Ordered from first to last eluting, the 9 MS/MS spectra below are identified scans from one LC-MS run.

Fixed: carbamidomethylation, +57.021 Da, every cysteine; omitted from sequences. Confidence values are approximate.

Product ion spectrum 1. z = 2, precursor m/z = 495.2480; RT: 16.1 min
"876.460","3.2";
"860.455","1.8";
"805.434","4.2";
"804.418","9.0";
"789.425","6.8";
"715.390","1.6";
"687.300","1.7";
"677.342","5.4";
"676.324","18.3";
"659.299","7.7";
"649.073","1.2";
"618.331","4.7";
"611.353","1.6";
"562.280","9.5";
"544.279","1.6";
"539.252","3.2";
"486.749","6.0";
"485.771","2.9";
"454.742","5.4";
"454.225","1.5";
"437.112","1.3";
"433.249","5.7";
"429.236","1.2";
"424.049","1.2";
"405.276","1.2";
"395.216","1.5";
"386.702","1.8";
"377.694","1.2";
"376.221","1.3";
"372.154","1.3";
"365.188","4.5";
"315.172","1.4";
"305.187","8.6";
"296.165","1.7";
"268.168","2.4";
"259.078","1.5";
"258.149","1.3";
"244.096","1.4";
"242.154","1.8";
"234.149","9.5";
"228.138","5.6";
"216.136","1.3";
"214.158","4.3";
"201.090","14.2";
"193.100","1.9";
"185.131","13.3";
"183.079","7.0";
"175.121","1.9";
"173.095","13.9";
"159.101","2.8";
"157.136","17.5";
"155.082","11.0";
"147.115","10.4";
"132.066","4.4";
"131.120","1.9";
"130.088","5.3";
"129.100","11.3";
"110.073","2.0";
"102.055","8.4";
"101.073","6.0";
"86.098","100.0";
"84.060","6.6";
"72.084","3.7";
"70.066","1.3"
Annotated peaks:
* 86.098 = imm. L/I
* 676.324 = y6
* 157.136 = internal-AL-CO
* 201.090 = b2
* 173.095 = a2
* 185.131 = internal-AL
* 147.115 = y1
* 234.149 = y2
* 305.187 = y3
* 102.055 = a1
* 659.299 = y6-NH3
* 183.079 = b2-H2O
* 789.425 = y7
* 486.749 = parent-NH3²⁺
* 101.073 = imm. Q
* 433.249 = y4
* 228.138 = internal-LN
* 130.088 = y1-NH3
* 539.252 = b5-H2O
* 386.702 = y7-NH3²⁺
* 860.455 = y8
* 296.165 = b3-H2O
* 544.279 = y5-H2O
* 395.216 = y7²⁺
* 244.096 = internal-NE
* 216.136 = y2-H2O
First choice: EALNEQASK, 99%

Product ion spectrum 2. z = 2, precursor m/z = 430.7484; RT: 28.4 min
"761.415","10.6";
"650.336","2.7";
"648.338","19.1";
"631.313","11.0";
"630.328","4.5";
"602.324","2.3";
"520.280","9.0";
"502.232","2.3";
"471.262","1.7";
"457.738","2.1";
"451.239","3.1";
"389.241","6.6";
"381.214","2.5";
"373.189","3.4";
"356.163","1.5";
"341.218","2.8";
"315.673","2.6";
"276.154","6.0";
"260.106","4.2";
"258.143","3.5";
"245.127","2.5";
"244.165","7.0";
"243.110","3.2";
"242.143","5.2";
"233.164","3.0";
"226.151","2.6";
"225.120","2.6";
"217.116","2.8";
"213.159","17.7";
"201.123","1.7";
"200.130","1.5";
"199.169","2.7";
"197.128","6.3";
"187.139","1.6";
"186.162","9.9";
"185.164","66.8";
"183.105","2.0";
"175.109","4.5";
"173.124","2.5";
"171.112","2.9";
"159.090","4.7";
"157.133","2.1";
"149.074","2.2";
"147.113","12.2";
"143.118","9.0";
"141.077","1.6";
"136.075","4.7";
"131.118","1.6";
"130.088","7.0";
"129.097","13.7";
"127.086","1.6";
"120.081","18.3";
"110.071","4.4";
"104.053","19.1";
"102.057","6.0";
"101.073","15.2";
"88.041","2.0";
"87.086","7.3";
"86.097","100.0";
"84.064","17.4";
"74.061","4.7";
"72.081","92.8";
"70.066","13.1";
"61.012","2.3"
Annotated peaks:
* 86.097 = imm. L/I
* 72.081 = imm. V
* 185.164 = a2
* 104.053 = imm. M
* 648.338 = y5
* 213.159 = b2
* 147.113 = y1
* 631.313 = y5-NH3
* 761.415 = y6
* 520.280 = y4
* 130.088 = y1-NH3
* 389.241 = y3
* 276.154 = y2
* 630.328 = y5-H2O
* 260.106 = internal-QM
* 258.143 = y2-H2O
* 373.189 = internal-LQM
* 341.218 = b3
* 381.214 = y6²⁺
* 502.232 = internal-QMLE
First choice: VLQMLEK, 99%

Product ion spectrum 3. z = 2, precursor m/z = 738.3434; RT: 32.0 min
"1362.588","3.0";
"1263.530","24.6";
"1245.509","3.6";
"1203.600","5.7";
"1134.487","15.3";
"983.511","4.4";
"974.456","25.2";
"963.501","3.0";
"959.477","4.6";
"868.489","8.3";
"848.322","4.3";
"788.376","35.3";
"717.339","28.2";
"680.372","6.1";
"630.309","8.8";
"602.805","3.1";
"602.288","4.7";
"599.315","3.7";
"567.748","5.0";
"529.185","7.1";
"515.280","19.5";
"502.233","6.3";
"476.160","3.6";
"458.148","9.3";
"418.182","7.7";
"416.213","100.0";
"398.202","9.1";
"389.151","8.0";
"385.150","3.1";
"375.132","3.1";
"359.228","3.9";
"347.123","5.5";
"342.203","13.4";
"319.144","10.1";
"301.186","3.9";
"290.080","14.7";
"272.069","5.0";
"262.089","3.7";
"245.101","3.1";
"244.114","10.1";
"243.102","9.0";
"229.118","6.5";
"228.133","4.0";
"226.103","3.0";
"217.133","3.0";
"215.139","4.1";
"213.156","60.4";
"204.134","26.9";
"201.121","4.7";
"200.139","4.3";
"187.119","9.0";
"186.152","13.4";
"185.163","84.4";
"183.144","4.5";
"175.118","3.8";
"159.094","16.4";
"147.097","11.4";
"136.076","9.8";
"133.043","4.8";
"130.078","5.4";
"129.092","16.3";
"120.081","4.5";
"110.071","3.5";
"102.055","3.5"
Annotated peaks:
* 416.213 = y4
* 185.163 = a2
* 213.156 = b2
* 788.376 = y8
* 717.339 = y7
* 204.134 = y2
* 974.456 = y9
* 1263.530 = y11
* 515.280 = y5
* 1134.487 = y10
* 290.080 = internal-EC
* 342.203 = b3
* 458.148 = internal-ECW-H2O
* 398.202 = y4-H2O
* 630.309 = y6
* 389.151 = internal-VEC
* 229.118 = internal-VE
* 502.233 = b4
* 567.748 = y10²⁺
* 272.069 = internal-EC-H2O
* 133.043 = imm. C(cam)
* 201.121 = internal-VE-CO
* 476.160 = internal-ECW
* 1245.509 = y11-H2O
* 102.055 = imm. E
* 1362.588 = y12
First choice: IVECWASDVPDGK, 99%

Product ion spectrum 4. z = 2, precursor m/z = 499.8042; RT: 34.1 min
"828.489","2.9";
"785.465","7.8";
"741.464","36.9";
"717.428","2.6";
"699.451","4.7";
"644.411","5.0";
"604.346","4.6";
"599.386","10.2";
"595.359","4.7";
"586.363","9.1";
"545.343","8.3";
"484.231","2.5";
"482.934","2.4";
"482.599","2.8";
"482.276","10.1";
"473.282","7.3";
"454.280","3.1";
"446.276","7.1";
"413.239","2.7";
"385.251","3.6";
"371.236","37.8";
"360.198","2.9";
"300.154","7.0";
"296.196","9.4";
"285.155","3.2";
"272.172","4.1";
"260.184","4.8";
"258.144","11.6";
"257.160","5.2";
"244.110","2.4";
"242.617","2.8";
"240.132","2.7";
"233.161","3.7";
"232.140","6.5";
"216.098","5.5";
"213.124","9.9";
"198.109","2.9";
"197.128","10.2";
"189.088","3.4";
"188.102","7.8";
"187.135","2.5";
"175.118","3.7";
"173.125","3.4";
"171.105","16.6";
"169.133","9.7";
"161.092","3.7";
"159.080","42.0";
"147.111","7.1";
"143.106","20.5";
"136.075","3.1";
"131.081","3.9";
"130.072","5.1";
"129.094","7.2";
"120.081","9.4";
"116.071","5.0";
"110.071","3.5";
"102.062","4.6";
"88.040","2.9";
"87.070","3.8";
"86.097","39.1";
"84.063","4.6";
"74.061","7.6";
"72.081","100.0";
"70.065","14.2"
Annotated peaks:
* 86.097 = imm. L/I
* 586.363 = y5
* 473.282 = y4
* 300.154 = b3
* 232.140 = y2
* 699.451 = y6
* 175.118 = y1
* 828.489 = y7
* 360.198 = y3
* 413.239 = b4
First choice: GLEIILQGR, 90%

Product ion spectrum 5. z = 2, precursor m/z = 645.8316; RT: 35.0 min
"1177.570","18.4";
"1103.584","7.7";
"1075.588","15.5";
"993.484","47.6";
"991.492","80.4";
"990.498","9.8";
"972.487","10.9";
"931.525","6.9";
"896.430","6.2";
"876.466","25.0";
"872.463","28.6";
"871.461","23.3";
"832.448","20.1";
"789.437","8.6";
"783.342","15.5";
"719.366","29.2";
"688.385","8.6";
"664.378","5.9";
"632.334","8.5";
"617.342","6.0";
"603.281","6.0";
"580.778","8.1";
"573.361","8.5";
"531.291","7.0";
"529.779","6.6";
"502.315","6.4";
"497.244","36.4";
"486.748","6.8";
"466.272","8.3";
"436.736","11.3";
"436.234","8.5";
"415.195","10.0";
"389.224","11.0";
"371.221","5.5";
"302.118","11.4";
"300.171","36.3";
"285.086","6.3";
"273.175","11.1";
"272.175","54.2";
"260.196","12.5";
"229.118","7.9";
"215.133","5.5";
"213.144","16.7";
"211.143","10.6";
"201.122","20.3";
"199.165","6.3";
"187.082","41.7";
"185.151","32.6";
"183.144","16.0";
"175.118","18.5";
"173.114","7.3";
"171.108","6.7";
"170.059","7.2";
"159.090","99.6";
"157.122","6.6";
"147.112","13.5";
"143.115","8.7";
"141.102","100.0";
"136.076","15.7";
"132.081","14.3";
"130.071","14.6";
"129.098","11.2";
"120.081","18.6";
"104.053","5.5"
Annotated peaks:
* 159.090 = imm. W
* 991.492 = y9
* 272.175 = a2
* 300.171 = b2
* 876.466 = y8
* 1177.570 = y10
* 147.112 = y1
* 260.196 = y2
* 415.195 = b3
* 789.437 = y7
* 688.385 = y6
* 573.361 = y5
* 580.778 = y10-NH3²⁺
* 502.315 = y4
* 603.281 = b5
First choice: IWDSTDALELK, 99%

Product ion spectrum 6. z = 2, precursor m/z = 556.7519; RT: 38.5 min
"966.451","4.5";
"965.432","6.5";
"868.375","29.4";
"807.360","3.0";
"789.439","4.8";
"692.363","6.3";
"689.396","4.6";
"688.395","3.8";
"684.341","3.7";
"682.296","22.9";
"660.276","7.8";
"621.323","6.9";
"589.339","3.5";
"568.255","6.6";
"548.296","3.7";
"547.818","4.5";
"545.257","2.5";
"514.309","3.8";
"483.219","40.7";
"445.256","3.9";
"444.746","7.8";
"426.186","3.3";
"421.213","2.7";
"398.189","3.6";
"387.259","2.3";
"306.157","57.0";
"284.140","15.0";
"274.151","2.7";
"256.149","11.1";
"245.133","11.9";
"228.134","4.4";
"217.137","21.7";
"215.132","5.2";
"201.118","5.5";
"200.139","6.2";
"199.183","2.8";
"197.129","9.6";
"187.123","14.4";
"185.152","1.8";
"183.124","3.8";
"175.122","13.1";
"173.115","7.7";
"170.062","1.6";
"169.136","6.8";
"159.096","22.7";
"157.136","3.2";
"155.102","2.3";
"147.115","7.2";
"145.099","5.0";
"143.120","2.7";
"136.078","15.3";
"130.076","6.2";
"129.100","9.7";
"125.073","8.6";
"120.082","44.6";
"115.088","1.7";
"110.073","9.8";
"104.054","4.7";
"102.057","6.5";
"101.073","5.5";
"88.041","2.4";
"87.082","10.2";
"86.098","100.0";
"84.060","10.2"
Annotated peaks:
* 306.157 = y2
* 120.082 = imm. F
* 483.219 = y7²⁺
* 868.375 = y6
* 682.296 = y5
* 217.137 = a2
* 175.122 = y1
* 245.133 = b2
* 660.276 = internal-PWNFD
* 568.255 = y4
* 965.432 = y7
* 104.054 = imm. M
* 426.186 = y6-NH3²⁺
* 807.360 = b6
* 545.257 = b4
* 88.041 = imm. D
First choice: FPWNFDMR, 99%

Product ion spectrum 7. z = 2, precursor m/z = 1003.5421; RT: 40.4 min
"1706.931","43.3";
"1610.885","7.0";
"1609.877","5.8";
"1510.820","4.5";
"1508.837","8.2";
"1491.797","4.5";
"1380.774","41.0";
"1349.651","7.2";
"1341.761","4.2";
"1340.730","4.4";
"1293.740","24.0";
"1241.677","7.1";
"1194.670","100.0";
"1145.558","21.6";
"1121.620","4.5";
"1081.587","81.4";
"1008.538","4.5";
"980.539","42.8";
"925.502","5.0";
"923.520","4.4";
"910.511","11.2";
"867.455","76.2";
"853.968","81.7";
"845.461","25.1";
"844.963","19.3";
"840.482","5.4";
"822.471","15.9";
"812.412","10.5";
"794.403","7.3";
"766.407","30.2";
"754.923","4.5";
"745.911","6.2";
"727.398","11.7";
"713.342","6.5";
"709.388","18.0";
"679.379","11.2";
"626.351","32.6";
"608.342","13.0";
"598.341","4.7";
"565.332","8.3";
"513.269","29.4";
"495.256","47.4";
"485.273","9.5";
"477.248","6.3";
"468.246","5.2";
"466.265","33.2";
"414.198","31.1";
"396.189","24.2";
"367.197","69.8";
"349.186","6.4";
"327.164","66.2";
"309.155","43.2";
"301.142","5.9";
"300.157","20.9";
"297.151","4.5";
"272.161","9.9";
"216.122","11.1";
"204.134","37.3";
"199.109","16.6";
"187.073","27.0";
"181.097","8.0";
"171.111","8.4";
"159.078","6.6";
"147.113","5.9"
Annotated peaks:
* 1194.670 = y11
* 853.968 = y16²⁺
* 1081.587 = y10
* 867.455 = y8
* 367.197 = y3
* 327.164 = internal-PTQ
* 1706.931 = y16
* 309.155 = internal-PTQ-H2O
* 980.539 = y9
* 1380.774 = y13
* 204.134 = y2
* 466.265 = y4
* 626.351 = internal-PTQSVL
* 414.198 = internal-PTQS
* 766.407 = y7
* 513.269 = internal-PTQSV
* 187.073 = b2
* 845.461 = y16-NH3²⁺
* 1293.740 = y12
* 300.157 = b3
* 844.963 = y16-H2O²⁺
* 199.109 = internal-PT
* 910.511 = y17²⁺
* 679.379 = y6
* 812.412 = b8
* 272.161 = a3
* 171.111 = internal-PT-CO
* 565.332 = y5
* 1508.837 = y14
* 181.097 = internal-PT-H2O
* 794.403 = b8-H2O
* 1610.885 = y15 M+1
* 159.078 = a2
* 713.342 = b7
* 349.186 = y3-H2O
* 745.911 = y14-H2O²⁺
* 147.113 = y1
* 1609.877 = y15
* 925.502 = b9
* 1121.620 = b11-H2O
* 754.923 = y14²⁺
* 1008.538 = b10-H2O
* 1491.797 = y14-NH3
First choice: DAIPTQSVLTITSNVVYGK, 99%

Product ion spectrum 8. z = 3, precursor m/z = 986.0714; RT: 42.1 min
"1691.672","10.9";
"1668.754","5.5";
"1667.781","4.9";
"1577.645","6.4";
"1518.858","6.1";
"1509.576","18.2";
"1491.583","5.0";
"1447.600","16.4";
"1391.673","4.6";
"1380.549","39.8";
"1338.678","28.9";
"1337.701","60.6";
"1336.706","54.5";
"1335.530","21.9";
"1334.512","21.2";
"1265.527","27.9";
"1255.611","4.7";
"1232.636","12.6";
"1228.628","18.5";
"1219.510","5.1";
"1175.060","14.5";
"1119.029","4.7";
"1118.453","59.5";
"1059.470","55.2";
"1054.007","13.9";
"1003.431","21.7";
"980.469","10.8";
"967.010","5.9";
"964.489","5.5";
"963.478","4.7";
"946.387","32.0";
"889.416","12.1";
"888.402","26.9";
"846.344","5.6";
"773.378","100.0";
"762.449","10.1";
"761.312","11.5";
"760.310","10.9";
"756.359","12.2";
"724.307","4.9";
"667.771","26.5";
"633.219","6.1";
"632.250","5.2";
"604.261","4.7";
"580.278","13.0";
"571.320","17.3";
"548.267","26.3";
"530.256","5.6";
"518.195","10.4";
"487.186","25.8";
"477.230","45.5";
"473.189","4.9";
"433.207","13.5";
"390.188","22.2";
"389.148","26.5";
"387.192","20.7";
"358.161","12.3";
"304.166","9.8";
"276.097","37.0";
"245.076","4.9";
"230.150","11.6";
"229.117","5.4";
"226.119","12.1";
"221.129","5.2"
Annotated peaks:
* 773.378 = y7
* 1118.453 = y10
* 1059.470 = b8
* 477.230 = y4
* 1380.549 = y12
* 946.387 = b7
* 1265.527 = y11
* 888.402 = y8
* 389.148 = internal-ICD
* 667.771 = b10²⁺
* 548.267 = y5
* 1003.431 = y9
* 1334.512 = b10
* 387.192 = y7²⁺
* 1509.576 = y13
* 1447.600 = b11
* 358.161 = internal-DLE
* 756.359 = y7-NH3
* 226.119 = internal-PQ
* 1691.672 = b13
* 760.310 = b6
* 518.195 = internal-CDLE
* 530.256 = y5-H2O
* 846.344 = b13²⁺
* 229.117 = internal-DL
* 221.129 = a2
* 632.250 = b5
* 1219.510 = b9
* 1491.583 = y13-H2O
* 245.076 = internal-ED
* 724.307 = b11²⁺
* 473.189 = internal-DLED
First choice: FTDMHQWICDLEDFDDDPQASNEK, 99%

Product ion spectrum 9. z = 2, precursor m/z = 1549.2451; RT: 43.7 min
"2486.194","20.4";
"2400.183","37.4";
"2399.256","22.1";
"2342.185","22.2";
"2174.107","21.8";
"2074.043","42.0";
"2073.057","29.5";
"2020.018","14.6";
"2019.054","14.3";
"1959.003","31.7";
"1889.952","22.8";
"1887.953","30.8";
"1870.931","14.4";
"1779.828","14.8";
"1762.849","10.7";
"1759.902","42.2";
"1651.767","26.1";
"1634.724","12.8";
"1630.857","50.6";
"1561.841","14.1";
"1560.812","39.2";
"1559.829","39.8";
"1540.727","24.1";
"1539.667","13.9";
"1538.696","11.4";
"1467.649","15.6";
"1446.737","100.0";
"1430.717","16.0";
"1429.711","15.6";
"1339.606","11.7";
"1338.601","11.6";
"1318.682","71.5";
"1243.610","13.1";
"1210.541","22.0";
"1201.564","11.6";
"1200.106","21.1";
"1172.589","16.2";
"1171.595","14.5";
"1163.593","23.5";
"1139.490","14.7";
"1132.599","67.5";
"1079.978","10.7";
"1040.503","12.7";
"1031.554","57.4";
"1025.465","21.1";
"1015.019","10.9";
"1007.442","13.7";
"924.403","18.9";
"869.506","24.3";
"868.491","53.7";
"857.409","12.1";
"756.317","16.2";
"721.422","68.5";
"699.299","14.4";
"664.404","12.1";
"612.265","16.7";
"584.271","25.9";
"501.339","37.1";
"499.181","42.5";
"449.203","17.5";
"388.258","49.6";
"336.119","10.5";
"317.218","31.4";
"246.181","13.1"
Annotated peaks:
* 1446.737 = y12
* 1318.682 = y11
* 721.422 = y7
* 1132.599 = y10
* 1031.554 = y9
* 868.491 = y8
* 1630.857 = y14
* 388.258 = y4
* 499.181 = b4
* 1759.902 = y15
* 2074.043 = y18 M+1
* 1559.829 = y13
* 501.339 = y5
* 1959.003 = y17
* 317.218 = y3
* 1887.953 = y16
* 2073.057 = y18
* 1651.767 = b16
* 584.271 = a5
* 1540.727 = parent-NH3²⁺
* 2342.185 = y21
* 1210.541 = b12
* 2174.107 = y19
* 1200.106 = y22²⁺
* 1025.465 = b10
* 2486.194 = y23
* 924.403 = b9
* 449.203 = internal-GYDI
* 612.265 = b5
* 756.317 = b7
* 1430.717 = y26-NH3²⁺
* 1467.649 = b14
* 1429.711 = y12-NH3
* 1779.828 = b17
* 1139.490 = b11
* 1171.595 = y21²⁺
* 1870.931 = y16-NH3
* 699.299 = b6
* 1007.442 = b10-H2O
* 246.181 = y2
* 1243.610 = y23²⁺
* 1634.724 = b16-NH3
* 664.404 = y6
* 1339.606 = b13 M+1
* 1338.601 = b13
* 1538.696 = b15
* 336.119 = internal-GYD
First choice: YGYDISGPATNAQEAIQWTYFGYLAAVK, 99%

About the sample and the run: Sample organism: Escherichia coli. Sample details: material: cells; extract: insoluble protein aggregates (detergent-washed pellet). Protein cleavage by trypsin. Source instrument: Q Exactive HF.